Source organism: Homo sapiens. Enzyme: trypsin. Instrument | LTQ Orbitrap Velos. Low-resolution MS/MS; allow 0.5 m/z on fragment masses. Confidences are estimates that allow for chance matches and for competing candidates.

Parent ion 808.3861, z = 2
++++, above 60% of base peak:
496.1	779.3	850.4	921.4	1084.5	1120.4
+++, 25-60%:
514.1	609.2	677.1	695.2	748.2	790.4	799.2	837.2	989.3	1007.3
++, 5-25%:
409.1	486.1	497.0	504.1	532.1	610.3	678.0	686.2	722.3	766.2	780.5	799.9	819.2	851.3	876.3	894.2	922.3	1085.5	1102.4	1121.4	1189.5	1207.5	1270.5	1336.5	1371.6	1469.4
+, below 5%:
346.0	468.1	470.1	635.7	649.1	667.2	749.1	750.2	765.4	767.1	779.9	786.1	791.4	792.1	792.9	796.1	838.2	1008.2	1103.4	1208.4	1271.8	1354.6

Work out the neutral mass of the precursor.
The calculation (m/z − 1.00728) × 2 returns 1614.758 Da.

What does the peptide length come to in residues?
Peptide length = 14 residues.

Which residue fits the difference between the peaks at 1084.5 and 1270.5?
Observed difference: 186.0. Matching residue: tryptophan (W). Residue mass: 186.1.

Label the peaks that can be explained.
[(346.0, "b3"), (409.1, "y3"), (496.1, "y4"), (497.0, "y4 isotope"), (504.1, "a4"), (514.1, "b4-H2O"), (532.1, "b4"), (609.2, "y5"), (610.3, "y5 isotope"), (635.7, "y11++"), (667.2, "a5"), (677.1, "b5-H2O"), (678.0, "b5-H2O isotope"), (686.2, "y12++"), (695.2, "b5"), (722.3, "y6"), (748.2, "b6-H2O"), (749.1, "b6-H2O isotope"), (766.2, "b6"), (767.1, "b6 isotope"), (779.3, "y7"), (799.2, "prec-H2O++"), (819.2, "b7-H2O"), (837.2, "b7"), (838.2, "b7 isotope"), (850.4, "y8"), (851.3, "y8 isotope"), (876.3, "b8-H2O"), (894.2, "b8"), (921.4, "y9"), (922.3, "y9 isotope"), (989.3, "b9-H2O"), (1007.3, "b9"), (1008.2, "b9 isotope"), (1084.5, "y10"), (1085.5, "y10 isotope"), (1102.4, "b10-H2O"), (1103.4, "b10-H2O isotope"), (1120.4, "b10"), (1121.4, "b10 isotope"), (1189.5, "b11-H2O"), (1207.5, "b11"), (1208.4, "b11 isotope"), (1270.5, "y11"), (1336.5, "b12-H2O"), (1371.6, "y12"), (1469.4, "b13")]

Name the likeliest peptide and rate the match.
EDTWYAAGILSFDK
Probability: 0.99

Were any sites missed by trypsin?
No site was missed.

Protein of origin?
Haptoglobin-related protein (HPR, P00739), residues 308 to 321.

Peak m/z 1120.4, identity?
That peak, m/z 1120.4, is b10: the first 10 residues (EDTWYAAGIL), charge 1+.